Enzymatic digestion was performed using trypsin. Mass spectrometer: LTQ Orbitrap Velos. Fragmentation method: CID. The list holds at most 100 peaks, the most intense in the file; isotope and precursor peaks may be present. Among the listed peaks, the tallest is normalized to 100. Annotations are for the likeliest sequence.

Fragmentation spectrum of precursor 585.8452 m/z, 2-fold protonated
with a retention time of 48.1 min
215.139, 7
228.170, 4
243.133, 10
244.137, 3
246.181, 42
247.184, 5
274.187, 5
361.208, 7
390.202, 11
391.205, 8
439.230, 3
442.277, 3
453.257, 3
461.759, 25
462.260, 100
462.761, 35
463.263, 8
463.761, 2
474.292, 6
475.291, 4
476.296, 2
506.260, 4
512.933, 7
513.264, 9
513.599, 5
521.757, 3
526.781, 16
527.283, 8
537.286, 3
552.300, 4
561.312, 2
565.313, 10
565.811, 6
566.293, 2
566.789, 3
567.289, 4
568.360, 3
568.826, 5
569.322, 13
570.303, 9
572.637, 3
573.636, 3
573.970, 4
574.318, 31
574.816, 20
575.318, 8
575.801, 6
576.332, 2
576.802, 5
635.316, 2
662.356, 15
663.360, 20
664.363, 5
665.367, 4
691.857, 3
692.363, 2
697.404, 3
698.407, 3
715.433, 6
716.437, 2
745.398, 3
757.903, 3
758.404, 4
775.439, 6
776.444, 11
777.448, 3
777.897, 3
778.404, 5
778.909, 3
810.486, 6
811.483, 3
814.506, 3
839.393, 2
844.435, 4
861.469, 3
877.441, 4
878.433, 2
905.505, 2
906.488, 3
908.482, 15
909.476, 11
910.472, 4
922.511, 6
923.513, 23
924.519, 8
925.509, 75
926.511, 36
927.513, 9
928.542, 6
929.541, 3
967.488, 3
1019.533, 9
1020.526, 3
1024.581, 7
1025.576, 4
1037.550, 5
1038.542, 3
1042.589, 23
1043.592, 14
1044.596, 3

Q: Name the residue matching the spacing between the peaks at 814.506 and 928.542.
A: The spacing of 114.036 matches asparagine (N), whose residue mass is 114.043.

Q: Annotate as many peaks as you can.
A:
246.181 → y2 +VK
361.208 → y3 +D
474.292 → y4 +I
715.433 → y6 +QI
814.506 → y7 +V
928.542 → y8 +N
1042.589 → y9 +N
697.404 → b6
810.486 → b7 +I
925.509 → b8 +D
1024.581 → b9 +V
228.170 → y2-H2O
439.230 → b4-NH3
567.289 → b5-NH3
908.482 → b8-NH3
247.184 → y2 iso1
716.437 → y6 iso1
811.483 → b7 iso1
926.511 → b8 iso1
927.513 → b8 iso2
929.541 → y8 iso1
1025.576 → b9 iso1
1043.592 → y9 iso1
1044.596 → y9 iso2

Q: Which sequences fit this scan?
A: KNNVQIIDVK, probability 0.99

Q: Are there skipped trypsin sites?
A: Count: 1. Location: after K1.

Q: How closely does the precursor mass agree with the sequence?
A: With a calculated m/z of 585.8457, the error comes to -0.8 ppm.

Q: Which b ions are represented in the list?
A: b6, b7, b8 and b9.

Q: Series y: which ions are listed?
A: y2, y3, y4, y6, y7, y8 and y9.